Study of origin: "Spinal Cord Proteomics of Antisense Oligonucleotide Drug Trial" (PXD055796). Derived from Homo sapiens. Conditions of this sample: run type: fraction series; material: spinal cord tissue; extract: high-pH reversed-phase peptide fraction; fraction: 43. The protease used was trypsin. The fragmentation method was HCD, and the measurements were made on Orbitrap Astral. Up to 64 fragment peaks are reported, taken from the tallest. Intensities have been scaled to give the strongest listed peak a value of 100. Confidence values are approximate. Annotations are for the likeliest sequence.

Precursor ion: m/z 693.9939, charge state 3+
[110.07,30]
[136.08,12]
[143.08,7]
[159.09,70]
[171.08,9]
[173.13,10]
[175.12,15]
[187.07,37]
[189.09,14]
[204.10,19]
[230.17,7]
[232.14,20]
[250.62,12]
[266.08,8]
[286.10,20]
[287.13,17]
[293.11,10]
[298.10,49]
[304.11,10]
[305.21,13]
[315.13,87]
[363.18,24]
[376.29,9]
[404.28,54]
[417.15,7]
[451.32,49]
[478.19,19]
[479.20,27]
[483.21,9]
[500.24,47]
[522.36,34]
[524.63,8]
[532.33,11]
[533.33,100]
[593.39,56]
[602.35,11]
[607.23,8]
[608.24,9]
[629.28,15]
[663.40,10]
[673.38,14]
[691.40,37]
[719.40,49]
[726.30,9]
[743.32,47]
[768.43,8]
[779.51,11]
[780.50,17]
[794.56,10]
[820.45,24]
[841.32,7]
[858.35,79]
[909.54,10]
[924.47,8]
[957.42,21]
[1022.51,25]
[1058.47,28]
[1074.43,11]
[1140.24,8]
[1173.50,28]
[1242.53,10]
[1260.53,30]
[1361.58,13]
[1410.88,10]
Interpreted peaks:
| m/z | ion |
|---|---|
| 533.33 | b2 |
| 858.35 | y7 |
| 159.09 | Imm-W |
| 404.28 | b1 |
| 719.40 | b3 |
| 500.24 | y4 |
| 743.32 | y6 |
| 691.40 | a3 |
| 1260.53 | y11 |
| 110.07 | Imm-H |
| 1058.47 | y9 |
| 1173.50 | y10 |
| 1022.51 | b6 |
| 820.45 | b4 |
| 363.18 | y3 |
| 957.42 | y8 |
| 232.14 | y2 |
| 286.10 | int(TSD-H2O) |
| 629.28 | y5 |
| 175.12 | y1 |
| 189.09 | int(TS) |
| 1361.58 | y12 |
| 305.21 | whole tag |
| 250.62 | y4++ |
| 304.11 | int(TSD) |
| 726.30 | y6-NH3 |
| 171.08 | int(TS-H2O) |
| 483.21 | y4-NH3 |
| 376.29 | a1 |
| 841.32 | y7-NH3 |
Candidate peptides:
#1 [TMTpro]-VEWTSDTVDNEHMGR (99%)
PTMs: a TMTpro tag on the N-terminus; Chemical formula: C81[13C]7H135N23[15N]2O31S; Bonds covered: 14 of 14; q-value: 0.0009; Protein match: E3 ubiquitin-protein ligase PPP1R11 (PPP1R11, O60927); Location: 41-55; Precursor neutral mass: 2078.960 Da; Residues whose order the peaks leave open: none